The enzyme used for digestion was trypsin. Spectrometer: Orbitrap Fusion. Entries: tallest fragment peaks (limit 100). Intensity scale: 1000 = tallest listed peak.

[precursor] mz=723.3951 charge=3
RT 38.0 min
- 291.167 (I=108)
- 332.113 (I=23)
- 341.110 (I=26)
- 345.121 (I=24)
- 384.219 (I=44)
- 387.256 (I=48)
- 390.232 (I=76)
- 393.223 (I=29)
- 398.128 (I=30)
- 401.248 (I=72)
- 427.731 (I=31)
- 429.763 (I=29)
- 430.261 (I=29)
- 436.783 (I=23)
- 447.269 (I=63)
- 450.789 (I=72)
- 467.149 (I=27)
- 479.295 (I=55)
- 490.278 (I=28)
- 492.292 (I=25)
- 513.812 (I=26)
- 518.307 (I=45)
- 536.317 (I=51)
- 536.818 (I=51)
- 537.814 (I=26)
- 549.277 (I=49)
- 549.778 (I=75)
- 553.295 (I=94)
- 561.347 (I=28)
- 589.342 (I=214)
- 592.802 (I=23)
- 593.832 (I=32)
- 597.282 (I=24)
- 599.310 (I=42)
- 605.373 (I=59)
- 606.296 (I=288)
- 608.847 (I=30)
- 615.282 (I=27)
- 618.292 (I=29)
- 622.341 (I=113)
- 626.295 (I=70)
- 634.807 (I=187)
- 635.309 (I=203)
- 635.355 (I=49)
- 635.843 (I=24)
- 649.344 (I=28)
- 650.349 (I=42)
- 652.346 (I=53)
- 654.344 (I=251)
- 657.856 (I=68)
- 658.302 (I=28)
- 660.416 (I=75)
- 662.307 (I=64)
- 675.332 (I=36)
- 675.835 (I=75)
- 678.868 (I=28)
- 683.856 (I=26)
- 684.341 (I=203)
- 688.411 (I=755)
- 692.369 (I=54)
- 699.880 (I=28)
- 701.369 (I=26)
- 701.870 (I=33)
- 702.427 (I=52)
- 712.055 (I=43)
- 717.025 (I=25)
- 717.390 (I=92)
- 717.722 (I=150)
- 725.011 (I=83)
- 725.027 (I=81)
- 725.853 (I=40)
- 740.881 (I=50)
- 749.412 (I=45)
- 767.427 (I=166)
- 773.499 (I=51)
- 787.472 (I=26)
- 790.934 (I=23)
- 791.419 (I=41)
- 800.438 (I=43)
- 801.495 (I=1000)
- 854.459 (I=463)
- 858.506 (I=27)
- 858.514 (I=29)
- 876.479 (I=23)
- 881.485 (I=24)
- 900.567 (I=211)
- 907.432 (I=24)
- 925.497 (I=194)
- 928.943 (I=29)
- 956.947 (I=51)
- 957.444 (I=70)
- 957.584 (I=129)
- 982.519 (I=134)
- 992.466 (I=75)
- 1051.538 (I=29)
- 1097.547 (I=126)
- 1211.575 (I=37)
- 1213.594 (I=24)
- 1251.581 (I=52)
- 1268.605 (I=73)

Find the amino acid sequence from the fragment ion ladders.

The neutral mass calculated from the precursor m/z 723.3951 and charge 3+ is 2167.163 Da.

Reading from the C-terminal end, the y series starts at water plus a proton (19.018):
y 291.167: +272.149 = an unassigned stretch
y 390.232: +99.065 = V
y 553.295: +163.063 = Y
y 654.344: +101.049 = T
y 767.427: +113.083 = L/I
y 854.459: +87.032 = S
y 925.497: +71.038 = A
y 982.519: +57.022 = G
y 1097.547: +115.028 = possibly D
y 1211.575: +114.028 = N
y 1268.605: +57.030 = G
Last y ion to MH+: 899.57 = an unassigned stretch

b ions read from the N-terminal end; the starting point is a proton (1.007):
b 447.269: +446.262 = an unassigned stretch
b 518.307: +71.038 = A
b 589.342: +71.035 = A
b 688.411: +99.069 = V
b 801.495: +113.084 = L/I
b 900.567: +99.072 = V
b 957.584: +57.017 = G

These steps get as far as [446.262 Da]AAVLVGN[115.028 Da]GASLTYV[272.149 Da], leaving the gaps open. Each L may be isoleucine.

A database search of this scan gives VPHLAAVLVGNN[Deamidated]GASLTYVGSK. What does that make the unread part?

VPHL accounts for the 446.262 gap (calc. 446.264).
N[Deamidated] accounts for the 115.028 gap (calc. 115.027).
GSK accounts for the 272.149 gap (calc. 272.148).
The peptide's calculated mass is 2167.164 Da.

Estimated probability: 0.99
Matched peaks:
801.495 → b8
688.411 → b7
854.459 → y8
606.296 → y12(2+)
654.344 → y6
589.342 → b6
900.567 → b9
635.309 → y13(2+)+i
684.341 → y14(2+)
925.497 → y9
634.807 → y13(2+)
767.427 → y7
717.722 → p-NH3(3+)
982.519 → y10
957.584 → b10
1097.547 → y11
622.341 → b13(2+)
291.167 → y3
553.295 → y5
717.390 → p-H2O(3+)
390.232 → y4
660.416 → a7
675.835 → y14-NH3(2+)
1268.605 → y13
450.789 → b9(2+)
401.248 → b8(2+)
626.295 → y13-NH3(2+)
657.856 → b14(2+)
447.269 → b4
479.295 → b10(2+)
692.369 → b15-H2O(2+)
1251.581 → y13-NH3
536.317 → b11(2+)
536.818 → b11(2+)+i
773.499 → a8
740.881 → y15(2+)
549.277 → y11(2+)
518.307 → b5
749.412 → y7-H2O
384.219 → y7(2+)
1211.575 → y12
675.332 → y14-H2O(2+)
701.870 → b15(2+)+i
593.832 → b12(2+)
427.731 → y8(2+)
393.223 → int(HLAA)
649.344 → b14-NH3(2+)
490.278 → int(PHLAA)
561.347 → a6
701.369 → b15(2+)
597.282 → y12-H2O(2+)